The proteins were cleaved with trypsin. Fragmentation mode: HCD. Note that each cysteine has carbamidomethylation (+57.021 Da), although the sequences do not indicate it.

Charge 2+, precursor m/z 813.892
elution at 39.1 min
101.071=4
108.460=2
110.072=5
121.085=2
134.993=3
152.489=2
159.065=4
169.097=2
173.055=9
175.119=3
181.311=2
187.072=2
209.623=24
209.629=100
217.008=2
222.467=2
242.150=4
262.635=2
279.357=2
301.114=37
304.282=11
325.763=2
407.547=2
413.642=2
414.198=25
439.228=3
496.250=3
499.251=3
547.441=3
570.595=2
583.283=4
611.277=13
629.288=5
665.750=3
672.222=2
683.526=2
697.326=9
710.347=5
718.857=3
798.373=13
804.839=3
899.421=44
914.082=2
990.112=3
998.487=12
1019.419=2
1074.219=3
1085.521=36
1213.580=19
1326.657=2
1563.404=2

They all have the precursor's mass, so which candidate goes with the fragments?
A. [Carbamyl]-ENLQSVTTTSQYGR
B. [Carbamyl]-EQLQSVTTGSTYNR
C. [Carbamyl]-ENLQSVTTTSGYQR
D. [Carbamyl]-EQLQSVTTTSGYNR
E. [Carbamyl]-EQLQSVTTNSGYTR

Final answer: E, [Carbamyl]-EQLQSVTTNSGYTR. Matching b and y ions: 2 for A, 12 for B, 2 for C, 12 for D and 15 for E.

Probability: 99%
Ion assignments: y1+ = 175.119 | y3+ = 439.228 | y4+ = 496.250 | y5+ = 583.283 | y6+ = 697.326 | y7+ = 798.373 | y8+ = 899.421 | y9+ = 998.487 | y10+ = 1085.521 | y11+ = 1213.580 | y12+ = 1326.657 | b1+ = 173.055 | b2+ = 301.114 | b3+ = 414.198 | b5+ = 629.288 | y13-H2O++ = 718.857 | b5-H2O+ = 611.277 | b6-H2O+ = 710.347 | int(QL) = 242.150 | immonium Q = 101.071